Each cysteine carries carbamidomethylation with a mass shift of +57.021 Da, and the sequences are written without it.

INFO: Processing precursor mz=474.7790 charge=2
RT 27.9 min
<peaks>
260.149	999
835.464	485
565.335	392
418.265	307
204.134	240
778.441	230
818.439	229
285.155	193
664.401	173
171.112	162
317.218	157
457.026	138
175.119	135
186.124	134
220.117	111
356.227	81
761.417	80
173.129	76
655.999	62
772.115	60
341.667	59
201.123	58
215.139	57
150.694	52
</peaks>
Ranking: {"LGNVFTLGK": "99%"}
Modified residues: none
Monoisotopic mass: 947.5440 Da
Precursor mass error: -0.6 ppm
Intensity explained: 62%
Backbone bonds with an ion: 7 of 8
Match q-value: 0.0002
Neutral mass: 947.543 Da
Peak annotations: b2 = 171.112, y2-H2O = 186.124, y4-NH3^2+ = 201.123, y2 = 204.134, int TL = 215.139, b3 = 285.155, y3 = 317.218, y4 = 418.265, y5 = 565.335, y6 = 664.401, y7-NH3 = 761.417, y7 = 778.441, y8-NH3 = 818.439, y8 = 835.464

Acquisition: Source organism: Nicotiana benthamiana. Protein digestion was performed with trypsin. Data were collected with HCD fragmentation on Q Exactive.